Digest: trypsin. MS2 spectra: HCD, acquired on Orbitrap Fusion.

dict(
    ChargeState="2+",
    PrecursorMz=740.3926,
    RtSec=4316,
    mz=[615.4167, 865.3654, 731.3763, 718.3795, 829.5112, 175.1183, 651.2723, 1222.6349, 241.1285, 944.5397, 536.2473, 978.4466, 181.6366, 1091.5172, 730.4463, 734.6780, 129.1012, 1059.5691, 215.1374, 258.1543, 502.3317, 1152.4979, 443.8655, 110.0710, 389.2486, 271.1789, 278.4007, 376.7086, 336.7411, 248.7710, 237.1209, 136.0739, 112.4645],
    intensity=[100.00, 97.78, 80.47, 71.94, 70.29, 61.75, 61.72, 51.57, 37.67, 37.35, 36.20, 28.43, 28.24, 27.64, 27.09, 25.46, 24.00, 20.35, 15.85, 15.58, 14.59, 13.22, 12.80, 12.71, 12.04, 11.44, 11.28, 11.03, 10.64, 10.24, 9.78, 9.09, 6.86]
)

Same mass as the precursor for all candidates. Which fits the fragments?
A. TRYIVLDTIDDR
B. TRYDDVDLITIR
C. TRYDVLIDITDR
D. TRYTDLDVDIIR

It's B: TRYDDVDLITIR. Series b and y, matched ions: 4 for A, 15 for B, 6 for C and 4 for D.

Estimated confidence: very high, 99%
Marked peaks: 175.1183: y1, 389.2486: y3, 502.3317: y4, 615.4167: y5, 730.4463: y6, 829.5112: y7, 944.5397: y8, 1059.5691: y9, 1222.6349: y10, 258.1543: b2, 536.2473: b4, 651.2723: b5, 865.3654: b7, 978.4466: b8, 1091.5172: b9, 271.1789: y2-NH3, 241.1285: b2-NH3, 731.3763: p-H2O 2+, 215.1374: internal IT, 136.0739: Y immonium